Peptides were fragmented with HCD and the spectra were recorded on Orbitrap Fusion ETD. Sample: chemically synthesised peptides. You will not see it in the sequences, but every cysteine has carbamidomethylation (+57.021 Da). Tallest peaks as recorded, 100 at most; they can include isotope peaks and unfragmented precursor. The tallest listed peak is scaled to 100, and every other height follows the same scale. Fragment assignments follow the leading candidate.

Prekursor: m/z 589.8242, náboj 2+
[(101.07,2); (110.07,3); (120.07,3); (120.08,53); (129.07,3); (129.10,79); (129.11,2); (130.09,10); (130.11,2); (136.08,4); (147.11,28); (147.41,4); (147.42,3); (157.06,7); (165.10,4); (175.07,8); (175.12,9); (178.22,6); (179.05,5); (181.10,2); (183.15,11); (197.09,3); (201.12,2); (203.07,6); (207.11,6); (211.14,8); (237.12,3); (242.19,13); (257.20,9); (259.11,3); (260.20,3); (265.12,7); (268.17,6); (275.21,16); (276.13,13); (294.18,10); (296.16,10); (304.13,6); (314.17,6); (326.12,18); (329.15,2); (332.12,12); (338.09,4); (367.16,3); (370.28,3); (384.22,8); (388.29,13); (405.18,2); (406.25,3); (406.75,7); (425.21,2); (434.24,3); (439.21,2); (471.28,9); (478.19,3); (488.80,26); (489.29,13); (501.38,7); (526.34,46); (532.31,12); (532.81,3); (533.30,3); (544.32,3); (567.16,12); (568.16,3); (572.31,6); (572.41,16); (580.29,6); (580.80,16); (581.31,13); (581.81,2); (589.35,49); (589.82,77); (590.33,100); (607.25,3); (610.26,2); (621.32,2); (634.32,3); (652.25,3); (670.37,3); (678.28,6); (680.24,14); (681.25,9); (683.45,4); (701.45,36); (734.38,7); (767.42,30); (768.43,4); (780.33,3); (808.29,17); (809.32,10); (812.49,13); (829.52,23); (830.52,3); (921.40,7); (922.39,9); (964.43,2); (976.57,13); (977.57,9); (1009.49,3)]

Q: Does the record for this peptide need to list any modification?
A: No reportable modification.

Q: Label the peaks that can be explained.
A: y1 = 147.11, y2 = 275.21, y3 = 388.29, y4 = 501.38, y5 = 572.41, y6 = 701.45, y7 = 829.52, y8 = 976.57, y8²⁺ = 488.80, y9²⁺ = 532.31, b2 = 203.07, b4 = 478.19, b6 = 678.28, y1-H2O = 129.10, y1-NH3 = 130.09, y2-H2O = 257.20, y3-H2O = 370.28, y6-H2O = 683.45, y7-NH3 = 812.49, y7-H2O²⁺ = 406.25, y7-NH3²⁺ = 406.75, b3-H2O = 332.12, a2 = 175.07, precursor-NH3²⁺ = 581.31, precursor²⁺ = 589.82, internal-EAI-H2O = 296.16, internal-EAI = 314.17, internal-QEA = 329.15, internal-FQE = 405.18, imm(Q) = 101.07, imm(F) = 120.08, y1-H2O M+1 = 130.11, y9²⁺ M+1 = 532.81, y9²⁺ M+2 = 533.30, precursor-NH3²⁺ M+1 = 581.81, precursor²⁺ M+1 = 590.33, y7 M+1 = 830.52, y8 M+1 = 977.57

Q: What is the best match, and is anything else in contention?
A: DSFQEAILKK
Est. probability: 0.99